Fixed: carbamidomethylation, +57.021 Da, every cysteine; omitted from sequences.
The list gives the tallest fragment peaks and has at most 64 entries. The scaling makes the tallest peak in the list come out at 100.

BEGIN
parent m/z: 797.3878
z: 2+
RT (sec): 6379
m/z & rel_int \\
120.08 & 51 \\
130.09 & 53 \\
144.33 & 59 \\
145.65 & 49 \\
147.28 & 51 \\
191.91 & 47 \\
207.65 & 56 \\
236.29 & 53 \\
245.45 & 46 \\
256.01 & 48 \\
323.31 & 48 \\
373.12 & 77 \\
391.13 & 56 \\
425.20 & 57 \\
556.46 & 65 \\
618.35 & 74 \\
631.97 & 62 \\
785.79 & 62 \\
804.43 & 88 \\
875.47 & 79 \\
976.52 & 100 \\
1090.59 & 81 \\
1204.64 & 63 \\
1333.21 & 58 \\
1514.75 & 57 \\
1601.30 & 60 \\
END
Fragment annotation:
y6	618.35
y7 +W	804.43
y8 +A	875.47
y9 +T	976.52
b3 +CTE	391.13
b3-H2O	373.12
Proposed peptide: CTELNTAWSSLVGR
Estimated probability: 90%
Monoisotopic mass: 1592.7617 Da | Intensity explained: 30% | Backbone bonds with an ion: 5 of 13 | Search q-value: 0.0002 | Protein match: Spectrin alpha chain, non-erythrocytic 1 (SPTAN1, A0A671Y1K4) | Organism: Sparus aurata | Measured neutral mass: 1592.761 Da | Residues the ladder does not order: C1-E3, L4-N5, S9-R14

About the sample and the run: The origin of the sample is Sparus aurata. Sample conditions: material: skin mucus; treatment: hypoxia. The protein sample was treated with trypsin for digestion. The measurements were made on Q Exactive.